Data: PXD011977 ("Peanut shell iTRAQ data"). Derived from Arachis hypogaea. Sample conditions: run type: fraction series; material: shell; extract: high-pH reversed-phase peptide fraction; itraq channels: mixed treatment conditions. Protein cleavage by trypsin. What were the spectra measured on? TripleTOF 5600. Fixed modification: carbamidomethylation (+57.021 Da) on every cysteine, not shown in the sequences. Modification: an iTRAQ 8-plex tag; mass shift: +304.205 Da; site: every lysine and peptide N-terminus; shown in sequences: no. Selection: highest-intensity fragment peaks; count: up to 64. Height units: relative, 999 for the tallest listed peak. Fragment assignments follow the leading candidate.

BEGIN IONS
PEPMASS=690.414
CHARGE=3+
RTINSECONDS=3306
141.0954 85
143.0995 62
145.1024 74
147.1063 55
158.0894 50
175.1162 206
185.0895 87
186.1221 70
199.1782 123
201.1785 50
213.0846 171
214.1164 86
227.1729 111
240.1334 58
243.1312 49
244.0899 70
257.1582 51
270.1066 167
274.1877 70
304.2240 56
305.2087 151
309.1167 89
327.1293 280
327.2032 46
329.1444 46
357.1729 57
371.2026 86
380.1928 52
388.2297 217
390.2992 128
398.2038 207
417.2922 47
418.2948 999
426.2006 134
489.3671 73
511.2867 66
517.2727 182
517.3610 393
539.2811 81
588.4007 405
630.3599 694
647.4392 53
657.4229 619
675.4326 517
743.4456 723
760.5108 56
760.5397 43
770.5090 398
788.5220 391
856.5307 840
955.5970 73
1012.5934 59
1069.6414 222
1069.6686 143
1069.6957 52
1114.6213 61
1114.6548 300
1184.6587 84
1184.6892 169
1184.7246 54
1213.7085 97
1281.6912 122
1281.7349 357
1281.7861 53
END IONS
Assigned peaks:
m/z 418.2948: b1
m/z 856.5307: y7
m/z 743.4456: y6
m/z 630.3599: y5
m/z 657.4229: b4-18
m/z 675.4326: b4
m/z 588.4007: b3
m/z 770.5090: b5-18
m/z 517.3610: b2
m/z 788.5220: b5
m/z 1281.7349: y12
m/z 1114.6548: b9
m/z 327.1293: int PDGG
m/z 1069.6414: y10
m/z 388.2297: y3
m/z 175.1162: y1
m/z 517.2727: y4
m/z 270.1066: int PDG
m/z 426.2006: int PDGGV
m/z 390.2992: a1
m/z 1213.7085: b10
m/z 371.2026: y3-17
m/z 1184.6587: y11
m/z 539.2811: int PDGGVL
m/z 955.5970: y8
m/z 489.3671: a2
m/z 274.1877: y2
m/z 647.4392: a4
m/z 257.1582: y2-17
m/z 158.0894: y1-17
m/z 329.1444: int DGGV
m/z 327.2032: int GGVL
Ranking:
- LVASLPDGGVLLLENVR: 99%
Calculated mass: 2068.2199 Da | Explained intensity: 77% | Backbone bonds with an ion: 15 of 16 | From protein: Phosphoglycerate kinase (Ahy_A07g035836, A0A445CEI5) | Precursor neutral mass: 2068.220 Da | Order taken from the database: none